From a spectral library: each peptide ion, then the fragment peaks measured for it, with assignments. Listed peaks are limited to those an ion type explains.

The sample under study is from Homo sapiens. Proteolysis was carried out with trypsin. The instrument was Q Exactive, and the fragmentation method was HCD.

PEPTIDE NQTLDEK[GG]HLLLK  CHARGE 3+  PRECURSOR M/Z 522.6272
- 101.072;0.22 Imm-Q
- 102.056;0.34 Imm-E
- 110.072;0.62 Imm-H
- 129.103;0.94 y1-18
- 130.087;0.65 y1-17
- 147.113;1.00 y1
- 187.145;0.69 y3^2
- 199.181;0.28 internal LL-28
- 215.139;0.27 internal TL
- 226.083;0.44 b2-17
- 227.176;0.13 internal LL
- 243.110;0.34 b2
- 251.151;0.16 internal HL
- 260.198;0.50 y2
- 373.282;0.25 y3
- 486.365;0.18 y4
- 555.321;0.24 y8^2
- 611.861;0.13 y9^2
- 623.426;0.23 y5
- 662.387;0.19 y10^2
Certainty: 0.99

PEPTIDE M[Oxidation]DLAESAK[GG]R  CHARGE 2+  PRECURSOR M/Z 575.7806
- 102.056;0.03 Imm-E
- 175.119;0.28 y1
- 199.072;0.16 b2-64
- 201.087;0.04 internal AE
- 235.075;0.04 a2
- 245.060;0.08 b2-18
- 263.070;0.79 b2
- 300.156;0.03 internal DLA
- 312.156;0.27 b3-64
- 348.160;0.07 a3
- 358.144;0.09 b3-18
- 376.155;0.73 b3
- 383.192;0.04 b4-64
- 417.260;0.06 y2
- 447.192;0.07 b4
- 488.295;0.12 y3
- 686.361;0.10 y5-18
- 704.371;0.61 y5
- 757.395;0.03 y6-18
- 758.383;0.03 y6-17
- 775.408;1.00 y6
- 888.491;0.25 y7
- 1003.518;0.08 y8
Certainty: 0.99

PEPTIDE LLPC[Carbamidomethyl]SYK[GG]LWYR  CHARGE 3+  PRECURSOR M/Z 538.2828
- 136.076;0.28 Imm-Y
- 175.119;0.24 y1
- 183.150;0.07 internal LP-28
- 199.181;1.00 a2
- 211.145;0.05 internal LP
- 227.176;0.28 b2
- 230.096;0.17 internal PC[Carbamidomethyl]-28
- 258.091;0.21 internal PC[Carbamidomethyl]
- 338.183;0.15 y2
- 345.124;0.07 internal PC[Carbamidomethyl]S
- 524.263;0.24 y3
- 637.351;0.17 y4
- 693.837;0.14 y9^2
- 879.485;0.05 y5
- 1129.583;0.16 y7
- 1289.611;0.06 y8
Certainty: 0.99